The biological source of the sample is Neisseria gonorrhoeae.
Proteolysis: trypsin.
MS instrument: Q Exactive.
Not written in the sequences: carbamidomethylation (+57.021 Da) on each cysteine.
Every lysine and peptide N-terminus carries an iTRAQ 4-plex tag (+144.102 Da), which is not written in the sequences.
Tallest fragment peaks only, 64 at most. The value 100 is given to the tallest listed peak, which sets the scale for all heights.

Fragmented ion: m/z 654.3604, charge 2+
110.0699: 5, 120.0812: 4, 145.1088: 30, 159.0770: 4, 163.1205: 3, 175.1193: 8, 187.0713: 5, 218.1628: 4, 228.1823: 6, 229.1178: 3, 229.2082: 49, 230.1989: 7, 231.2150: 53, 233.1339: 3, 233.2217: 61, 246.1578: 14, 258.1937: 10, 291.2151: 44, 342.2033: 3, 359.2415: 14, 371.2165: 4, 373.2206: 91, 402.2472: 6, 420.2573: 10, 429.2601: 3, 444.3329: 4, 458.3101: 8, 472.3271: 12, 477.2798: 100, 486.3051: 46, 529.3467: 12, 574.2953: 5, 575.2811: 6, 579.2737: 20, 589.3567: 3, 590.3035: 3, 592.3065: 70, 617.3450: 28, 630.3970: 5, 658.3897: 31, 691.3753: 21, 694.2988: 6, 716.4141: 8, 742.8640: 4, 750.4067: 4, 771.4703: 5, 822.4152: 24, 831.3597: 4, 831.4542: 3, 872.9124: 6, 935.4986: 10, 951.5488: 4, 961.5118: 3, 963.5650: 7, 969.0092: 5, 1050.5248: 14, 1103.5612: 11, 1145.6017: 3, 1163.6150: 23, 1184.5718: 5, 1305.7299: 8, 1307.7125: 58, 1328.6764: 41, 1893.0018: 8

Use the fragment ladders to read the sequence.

The precursor is at m/z 654.3604, its charge is 2+, and its neutral mass is 1306.706 Da.

y ions: C-terminus first, starting mass water plus a proton (19.018):
y1 291.2151: +272.1973 = K(+144.10)
y2 420.2573: +129.0422 = E
y3 477.2798: +57.0225 = G
y4 592.3065: +115.0267 = a mass that would fit D
y5 691.3753: +99.0688 = V
y6 822.4152: +131.0399 = M
y7 935.4986: +113.0834 = L/I
y8 1050.5248: +115.0262 = D
Between the last y ion and the whole peptide (MH+): 257.19 = L/I with the terminal +144.10

b ions read from the N-terminal end; the starting point is a proton (1.007):
b1 258.1937: +257.1864 = L/I with the terminal +144.10
b2 373.2206: +115.0269 = D
b3 486.3051: +113.0845 = L/I
b4 617.3450: +131.0399 = M
b5 716.4141: +99.0691 = V

Partial sequence: LDLMV[gap 115.0267]GEK. Leu and Ile weigh the same, so both are written L.

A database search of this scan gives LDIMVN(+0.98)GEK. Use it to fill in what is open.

Gap 115.0267 -> N(+0.98) (115.027)
Whole peptide: calculated 1306.705 Da, measured 1306.706.

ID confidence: 99%
Peak assignments:
intact tag	145.1088
internal GE-CO	159.0770
internal GE	187.0713
internal DI	229.1178
a1	230.1989
b1	258.1937
y1	291.2151
b2	373.2206
y2-H2O	402.2472
y2	420.2573
a3	458.3101
y3	477.2798
b3	486.3051
y4-H2O	574.2953
y4-NH3	575.2811
y4	592.3065
b4	617.3450
y5	691.3753
b5	716.4141
y6	822.4152
y7	935.4986
y8	1050.5248
precursor	1307.7125